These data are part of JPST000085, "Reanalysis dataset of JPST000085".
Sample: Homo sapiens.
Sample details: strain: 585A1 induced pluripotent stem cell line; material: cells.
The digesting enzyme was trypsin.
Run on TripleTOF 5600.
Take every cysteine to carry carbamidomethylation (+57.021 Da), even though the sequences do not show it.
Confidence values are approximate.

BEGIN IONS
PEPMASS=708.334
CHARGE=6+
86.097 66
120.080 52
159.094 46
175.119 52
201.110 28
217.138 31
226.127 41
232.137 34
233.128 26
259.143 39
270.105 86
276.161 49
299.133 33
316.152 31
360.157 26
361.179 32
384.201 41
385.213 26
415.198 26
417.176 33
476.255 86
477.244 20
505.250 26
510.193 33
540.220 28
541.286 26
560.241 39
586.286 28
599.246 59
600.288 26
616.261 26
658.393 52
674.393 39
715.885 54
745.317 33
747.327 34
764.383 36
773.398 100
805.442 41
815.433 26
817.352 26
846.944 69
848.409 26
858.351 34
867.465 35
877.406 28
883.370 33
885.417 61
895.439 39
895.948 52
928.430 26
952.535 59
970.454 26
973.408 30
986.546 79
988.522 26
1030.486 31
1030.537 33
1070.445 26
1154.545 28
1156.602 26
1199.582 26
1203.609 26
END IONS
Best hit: SNTGGQAFPQCVFDHWQILPGDPFDNSSRPSQVVAETR, high
Modified residues: only the fixed ones
Matched intensity: 43%
Cleavages seen: 12 of 37
Measured neutral mass: 4243.960 Da
Matched peaks: 175.119: y1 +R, 276.161: y2 +T, 476.255: y4 +AE, 674.393: y6 +VV, 986.546: y9 +PSQ, 715.885: y13++, 773.398: y14++ +D, 846.944: y15++ +F, 895.439: y16++ +P, 360.157: b4, 417.176: b5 +G, 616.261: b7 +QA, 259.143: y2-NH3, 764.383: y14-H2O++, 599.246: b7-NH3, 745.317: b8-H2O, 970.454: b10-H2O, 86.097: imm L/I, 120.080: imm F, 159.094: imm W, 895.948: y16++ isotope